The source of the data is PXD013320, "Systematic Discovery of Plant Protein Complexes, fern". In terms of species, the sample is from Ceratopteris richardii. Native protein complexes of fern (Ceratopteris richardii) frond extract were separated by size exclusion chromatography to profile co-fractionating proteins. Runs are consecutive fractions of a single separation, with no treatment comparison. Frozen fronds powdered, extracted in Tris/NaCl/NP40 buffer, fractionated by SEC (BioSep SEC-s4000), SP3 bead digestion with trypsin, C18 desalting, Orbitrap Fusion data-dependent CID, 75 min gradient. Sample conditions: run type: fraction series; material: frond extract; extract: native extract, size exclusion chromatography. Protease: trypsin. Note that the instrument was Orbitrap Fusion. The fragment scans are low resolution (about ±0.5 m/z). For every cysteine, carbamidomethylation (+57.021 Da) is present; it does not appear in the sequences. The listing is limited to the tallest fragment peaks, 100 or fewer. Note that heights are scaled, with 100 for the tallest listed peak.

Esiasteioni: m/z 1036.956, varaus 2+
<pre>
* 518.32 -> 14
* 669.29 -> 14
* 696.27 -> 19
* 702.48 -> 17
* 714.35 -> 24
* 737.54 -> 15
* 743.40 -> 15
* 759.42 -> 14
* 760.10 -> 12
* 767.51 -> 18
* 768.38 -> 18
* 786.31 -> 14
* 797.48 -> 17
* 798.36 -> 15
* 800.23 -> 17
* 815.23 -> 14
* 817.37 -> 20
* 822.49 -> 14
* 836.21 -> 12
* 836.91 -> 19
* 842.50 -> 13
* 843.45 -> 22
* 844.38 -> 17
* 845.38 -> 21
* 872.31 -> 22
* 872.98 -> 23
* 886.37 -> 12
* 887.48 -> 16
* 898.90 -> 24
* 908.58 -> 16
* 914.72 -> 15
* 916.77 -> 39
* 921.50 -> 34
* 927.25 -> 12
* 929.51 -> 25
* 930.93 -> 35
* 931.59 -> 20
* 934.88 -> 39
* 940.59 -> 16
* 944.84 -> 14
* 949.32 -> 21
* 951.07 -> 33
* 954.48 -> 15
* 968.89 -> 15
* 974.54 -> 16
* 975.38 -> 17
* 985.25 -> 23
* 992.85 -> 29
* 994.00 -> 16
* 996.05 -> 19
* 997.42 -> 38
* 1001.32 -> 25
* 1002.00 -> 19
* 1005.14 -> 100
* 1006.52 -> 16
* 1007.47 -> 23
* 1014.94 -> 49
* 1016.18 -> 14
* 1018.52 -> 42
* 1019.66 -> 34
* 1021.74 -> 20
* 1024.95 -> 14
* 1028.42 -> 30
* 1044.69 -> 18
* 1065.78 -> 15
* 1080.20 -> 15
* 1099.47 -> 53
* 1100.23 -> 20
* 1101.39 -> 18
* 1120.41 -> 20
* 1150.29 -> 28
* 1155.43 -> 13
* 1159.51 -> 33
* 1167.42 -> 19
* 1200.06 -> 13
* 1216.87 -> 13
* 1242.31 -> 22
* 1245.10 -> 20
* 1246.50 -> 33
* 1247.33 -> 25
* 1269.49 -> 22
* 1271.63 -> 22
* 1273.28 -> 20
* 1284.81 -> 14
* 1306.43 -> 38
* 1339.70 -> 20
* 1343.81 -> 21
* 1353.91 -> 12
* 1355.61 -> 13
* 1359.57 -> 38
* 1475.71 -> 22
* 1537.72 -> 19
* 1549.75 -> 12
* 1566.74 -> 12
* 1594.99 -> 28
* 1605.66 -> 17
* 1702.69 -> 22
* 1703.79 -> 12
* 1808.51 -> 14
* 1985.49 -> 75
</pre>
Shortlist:
* LQEDIDLM(+15.99)ANM(+15.99)GWDAYR 0.99
PTMs: oxidation on M8 and oxidation on M11
Formula: C88H133N23O31S2
Monoisotopic mass: 2071.8979 Da
Explained intensity: 16%
Observed mass: 2071.897 Da
Residues the ladder does not order: L1-Q2, D4-D6, A9-N10, G12-W13, D14-R17
Assignments:
696.27 → b6-H2O
714.35 → b6
916.77 → y15 2+
974.54 → b8
1099.47 → y9
1159.51 → b10
1246.50 → y10
1247.33 → y10 isotope
1306.43 → b11
1359.57 → y11
1549.75 → b13
1702.69 → y14
1703.79 → y14 isotope